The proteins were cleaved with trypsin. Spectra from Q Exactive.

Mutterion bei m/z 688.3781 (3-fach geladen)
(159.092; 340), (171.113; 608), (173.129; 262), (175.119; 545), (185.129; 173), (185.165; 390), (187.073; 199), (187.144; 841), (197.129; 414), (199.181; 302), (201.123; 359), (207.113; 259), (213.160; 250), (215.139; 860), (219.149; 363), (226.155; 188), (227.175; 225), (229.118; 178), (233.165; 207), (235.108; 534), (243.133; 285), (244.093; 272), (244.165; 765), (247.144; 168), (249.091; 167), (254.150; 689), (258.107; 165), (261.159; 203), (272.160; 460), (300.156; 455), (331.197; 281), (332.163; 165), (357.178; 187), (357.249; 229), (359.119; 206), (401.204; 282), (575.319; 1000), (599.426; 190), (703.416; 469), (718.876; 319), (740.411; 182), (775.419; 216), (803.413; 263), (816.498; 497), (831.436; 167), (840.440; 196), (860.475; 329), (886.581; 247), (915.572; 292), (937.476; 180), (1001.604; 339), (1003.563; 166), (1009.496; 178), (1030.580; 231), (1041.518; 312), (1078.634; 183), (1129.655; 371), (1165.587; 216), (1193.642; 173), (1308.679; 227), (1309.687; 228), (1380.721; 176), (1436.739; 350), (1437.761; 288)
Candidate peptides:
* ITGLELGADDYVIKPFSPK	0.99
Mods: none; Chemical formula: C96H151N21O29; Precursor mass error: +6.7 ppm; Intensity explained: 62%
Assigned peaks: 171.113 = int. GL, 185.165 = int. VI-CO, 187.073 = int. AD, 187.144 = a2+, 197.129 = b2-H2O+, 207.113 = int. FS-CO, 213.160 = int. VI, 215.139 = b2+, 226.155 = y2-H2O+, 235.108 = int. FS, 243.133 = int. LE, 244.093 = int. GAD, 244.165 = y2+, 254.150 = b3-H2O+, 272.160 = b3+, 300.156 = int. GLE, 331.197 = y3+, 332.163 = int. PFS, 357.178 = int. LGAD, 359.119 = int. GADD, 401.204 = int. TGLE, 575.319 = y5+, 703.416 = y6+, 718.876 = y13++, 775.419 = y14++, 816.498 = y7+, 831.436 = y15-NH3++, 915.572 = y8+, 1078.634 = y9+, 1193.642 = y10+, 1308.679 = y11+, 1309.687 = y11+ isotope, 1436.739 = y13+